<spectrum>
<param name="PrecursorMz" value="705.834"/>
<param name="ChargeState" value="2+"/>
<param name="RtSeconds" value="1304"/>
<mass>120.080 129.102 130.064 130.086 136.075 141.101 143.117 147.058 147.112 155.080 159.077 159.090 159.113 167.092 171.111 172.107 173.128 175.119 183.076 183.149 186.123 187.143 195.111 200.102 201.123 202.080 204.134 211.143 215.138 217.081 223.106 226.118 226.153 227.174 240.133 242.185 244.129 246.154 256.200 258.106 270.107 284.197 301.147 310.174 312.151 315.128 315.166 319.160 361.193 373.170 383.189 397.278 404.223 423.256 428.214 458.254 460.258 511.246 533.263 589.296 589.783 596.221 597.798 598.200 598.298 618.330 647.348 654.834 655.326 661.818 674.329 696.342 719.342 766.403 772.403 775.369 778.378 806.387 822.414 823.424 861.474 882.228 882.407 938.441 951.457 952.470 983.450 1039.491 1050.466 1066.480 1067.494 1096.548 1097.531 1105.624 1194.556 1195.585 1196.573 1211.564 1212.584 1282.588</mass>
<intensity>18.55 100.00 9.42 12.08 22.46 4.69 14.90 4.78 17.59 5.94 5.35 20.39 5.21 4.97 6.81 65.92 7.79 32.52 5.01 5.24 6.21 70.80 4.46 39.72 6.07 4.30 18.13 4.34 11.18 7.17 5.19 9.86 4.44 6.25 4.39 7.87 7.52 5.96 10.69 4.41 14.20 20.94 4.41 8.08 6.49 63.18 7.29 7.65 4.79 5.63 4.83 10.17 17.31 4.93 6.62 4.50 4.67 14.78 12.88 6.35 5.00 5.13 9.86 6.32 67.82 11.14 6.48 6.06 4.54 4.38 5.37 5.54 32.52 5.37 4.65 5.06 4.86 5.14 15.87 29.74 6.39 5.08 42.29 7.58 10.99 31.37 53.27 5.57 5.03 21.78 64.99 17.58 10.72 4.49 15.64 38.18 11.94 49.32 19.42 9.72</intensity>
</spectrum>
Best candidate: [Carbamidomethyl]-AADLTYWESAAR
Confidence in the match: moderate
Measured neutral mass: 1409.653 Da
Assigned peaks: 136.075 Imm-Y, 159.090 Imm-W, 172.107 a(2), 175.119 y(1), 200.102 b(2), 246.154 y(2), 315.128 b(3), 404.223 y(4), 428.214 b(4), 511.246 b(5)-H2O, 533.263 y(5), 719.342 y(6), 882.407 y(7), 983.450 y(8), 1096.548 y(9), 1211.564 y(10), 1282.588 y(11)

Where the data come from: This one is from Arabidopsis thaliana. The study looks for proteins that interact with QQS during Arabidopsis pollen development. Anther proteins from wild type and from plants overexpressing tagged QQS (35S:QQS-Flag or 35S:QQS-GFP) at flower stages 12-15 were immunoprecipitated with anti-Flag or GFP-Trap beads and analysed by mass spectrometry. Experimental condition: material: anthers; time: flower stage 12-15; extract: immunoprecipitate. The sample was digested using trypsin. Acquisition details: instrument LTQ, fragmentation HCD.